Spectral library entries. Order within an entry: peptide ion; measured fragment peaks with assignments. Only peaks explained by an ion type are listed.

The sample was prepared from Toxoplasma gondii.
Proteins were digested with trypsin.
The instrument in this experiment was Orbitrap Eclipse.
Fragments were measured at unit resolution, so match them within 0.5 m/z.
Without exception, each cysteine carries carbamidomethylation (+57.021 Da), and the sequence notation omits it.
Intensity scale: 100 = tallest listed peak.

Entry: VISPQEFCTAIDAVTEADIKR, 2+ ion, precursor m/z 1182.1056
175.2 19 y1
185.2 14 a2
213.2 11 b2
303.2 7 y2
416.3 23 y3
531.4 10 y4
602.5 20 y5
654.5 10 b6
731.5 12 y6
832.6 42 y7
833.6 15 y7 13C
931.6 25 y8
932.7 10 y8 13C
984.3 7 y17 2+
1002.7 42 y9
1003.7 21 y9 13C
1032.9 100 y18 2+
1076.4 45 y19 2+
1117.7 57 y10
1118.7 27 y10 13C
1133.6 9 b10
1173.5 8 parent-H2O 2+
1230.8 33 y11
1231.8 23 y11 13C
1301.9 30 y12
1302.9 21 y12 13C
1402.8 27 y13
1403.9 21 y13 13C
1562.9 33 y14
1563.9 26 y14 13C
1710.0 21 y15
1711.1 21 y15 13C
1839.2 9 y16
1840.2 11 y16 13C
Conf.: confident, 99%

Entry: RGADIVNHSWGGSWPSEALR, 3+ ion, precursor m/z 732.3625
110.1 20 immonium H
175.2 10 y1
400.3 9 b4
432.4 19 b8 2+
475.9 36 b9 2+
560.0 11 b10-H2O 2+
588.5 9 b11-H2O 2+
597.3 13 b11 2+
612.1 100 b6
613.0 14 b6 13C
614.5 8 y11-H2O 2+
625.9 8 b12 2+
660.5 9 b13-H2O 2+
669.5 8 b13 2+
672.4 20 y6
673.4 12 y6 13C
735.4 11 y13 2+
753.6 8 b14-H2O 2+
858.6 10 y7
927.5 8 y8-H2O
945.6 9 y8
1002.6 9 y9
1059.7 29 y10
1060.6 16 y10 13C
1245.7 27 y11
1246.7 10 y11 13C
1332.9 12 y12
Conf.: confident, 99%